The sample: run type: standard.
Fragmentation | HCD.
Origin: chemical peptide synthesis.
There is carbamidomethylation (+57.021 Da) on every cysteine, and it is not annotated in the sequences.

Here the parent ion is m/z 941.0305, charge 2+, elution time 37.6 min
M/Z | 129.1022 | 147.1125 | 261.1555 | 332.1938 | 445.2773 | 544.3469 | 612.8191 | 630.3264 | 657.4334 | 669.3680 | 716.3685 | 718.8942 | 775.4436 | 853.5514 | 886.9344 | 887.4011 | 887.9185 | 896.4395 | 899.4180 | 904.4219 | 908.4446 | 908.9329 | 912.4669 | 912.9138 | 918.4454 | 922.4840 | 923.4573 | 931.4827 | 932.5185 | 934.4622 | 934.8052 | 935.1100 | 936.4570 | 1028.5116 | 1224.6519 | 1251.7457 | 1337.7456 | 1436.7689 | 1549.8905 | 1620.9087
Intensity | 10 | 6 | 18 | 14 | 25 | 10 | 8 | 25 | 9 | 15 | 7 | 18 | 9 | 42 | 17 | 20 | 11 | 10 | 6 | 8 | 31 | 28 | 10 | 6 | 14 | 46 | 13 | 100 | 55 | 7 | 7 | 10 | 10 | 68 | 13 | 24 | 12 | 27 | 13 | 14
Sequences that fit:
#1 ISRASDNQGVPVLVLANK [90%]
Mods: none
Molecular formula: C81H141N25O26
Mass error: -0.8 ppm
Share of listed intensity explained: 53%
Backbone bonds with an ion: 8 of 17
Measured neutral mass: 1880.046 Da
Ion assignments:
ion	m/z
y1-H2O	129.1022
y1	147.1125
y2	261.1555
y3	332.1938
y4	445.2773
y5	544.3469
b12^2	612.8191
b6	630.3264
y6	657.4334
b13^2	669.3680
b14^2	718.8942
b15^2	775.4436
y8	853.5514
precursor-NH3^2	932.5185
b10	1028.5116
b12	1224.6519
y12	1251.7457
b14	1436.7689
b15	1549.8905
b16	1620.9087